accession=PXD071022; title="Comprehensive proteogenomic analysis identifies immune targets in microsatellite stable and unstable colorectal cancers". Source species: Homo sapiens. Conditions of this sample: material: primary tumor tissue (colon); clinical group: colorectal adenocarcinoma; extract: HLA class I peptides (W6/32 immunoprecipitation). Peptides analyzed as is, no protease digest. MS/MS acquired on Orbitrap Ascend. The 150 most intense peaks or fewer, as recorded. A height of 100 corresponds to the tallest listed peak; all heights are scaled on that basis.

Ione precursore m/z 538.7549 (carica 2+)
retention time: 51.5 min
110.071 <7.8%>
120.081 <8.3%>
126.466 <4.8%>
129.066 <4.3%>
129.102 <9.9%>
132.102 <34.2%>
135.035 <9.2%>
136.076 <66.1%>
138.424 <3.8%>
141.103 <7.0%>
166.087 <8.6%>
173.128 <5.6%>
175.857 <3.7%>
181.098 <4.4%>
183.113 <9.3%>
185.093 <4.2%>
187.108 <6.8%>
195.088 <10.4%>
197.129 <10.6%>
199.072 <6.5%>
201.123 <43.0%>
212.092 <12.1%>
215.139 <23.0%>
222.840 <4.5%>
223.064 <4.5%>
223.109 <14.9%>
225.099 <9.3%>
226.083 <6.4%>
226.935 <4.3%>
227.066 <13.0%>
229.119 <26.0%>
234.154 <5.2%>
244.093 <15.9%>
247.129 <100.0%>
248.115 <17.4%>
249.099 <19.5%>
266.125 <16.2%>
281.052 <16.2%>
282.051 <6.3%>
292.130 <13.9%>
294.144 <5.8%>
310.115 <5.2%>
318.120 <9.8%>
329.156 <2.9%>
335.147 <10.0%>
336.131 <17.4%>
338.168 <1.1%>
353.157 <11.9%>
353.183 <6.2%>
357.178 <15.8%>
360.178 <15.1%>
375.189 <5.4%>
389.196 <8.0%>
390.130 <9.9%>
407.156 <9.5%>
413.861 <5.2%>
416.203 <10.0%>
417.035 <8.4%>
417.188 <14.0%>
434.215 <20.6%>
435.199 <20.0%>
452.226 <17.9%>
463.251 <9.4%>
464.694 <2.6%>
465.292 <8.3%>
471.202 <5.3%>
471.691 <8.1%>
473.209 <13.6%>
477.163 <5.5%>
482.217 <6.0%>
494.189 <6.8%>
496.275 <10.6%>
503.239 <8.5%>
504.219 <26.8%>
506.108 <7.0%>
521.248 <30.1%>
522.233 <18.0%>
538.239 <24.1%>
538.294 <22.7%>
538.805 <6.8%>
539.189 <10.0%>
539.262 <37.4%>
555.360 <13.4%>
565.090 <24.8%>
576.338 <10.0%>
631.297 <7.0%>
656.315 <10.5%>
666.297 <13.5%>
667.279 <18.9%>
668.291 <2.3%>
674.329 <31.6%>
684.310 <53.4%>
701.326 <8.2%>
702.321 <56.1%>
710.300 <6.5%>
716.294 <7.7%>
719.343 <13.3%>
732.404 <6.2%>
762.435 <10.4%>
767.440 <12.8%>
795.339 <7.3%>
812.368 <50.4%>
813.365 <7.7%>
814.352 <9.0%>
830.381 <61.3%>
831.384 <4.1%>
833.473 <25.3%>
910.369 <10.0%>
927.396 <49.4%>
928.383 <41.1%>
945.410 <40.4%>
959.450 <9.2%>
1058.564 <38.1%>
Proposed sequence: QHSVSYQDL, 0.99
Mods: none | Chemical formula: C46H69N13O17 | Calculated mass: 1075.4934 Da | Bonds covered: 6 of 8 | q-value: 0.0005 | Source protein: Phosphatidate phosphatase LPIN3 (LPIN3, Q9BQK8) | Observed mass: 1075.495 Da
Fragment matches: 247.129 y2, 136.076 immonium Y, 830.381 b7, 702.321 b6, 684.310 b6-H2O, 812.368 b7-H2O, 927.396 b8-H2O, 928.383 b8-NH3, 945.410 b8, 132.102 y1, 674.329 a6, 521.248 b5-H2O, 229.119 y2-H2O, 434.215 b4-H2O, 435.199 b4-NH3, 249.099 b2-NH3, 522.233 b5-NH3, 452.226 b4, 336.131 b3-NH3, 248.115 b2-H2O, 266.125 b2, 244.093 internal QD, 357.178 y3-H2O, 292.130 internal YQ, 473.209 b8²⁺, 353.157 b3, 335.147 b3-H2O, 407.156 internal YQD, 225.099 internal HS, 110.071 immonium H, 813.365 b7-H2O isotope, 494.189 internal SYQD, 187.108 internal SV, 375.189 y3, 831.384 b7 isotope, 464.694 b8-NH3²⁺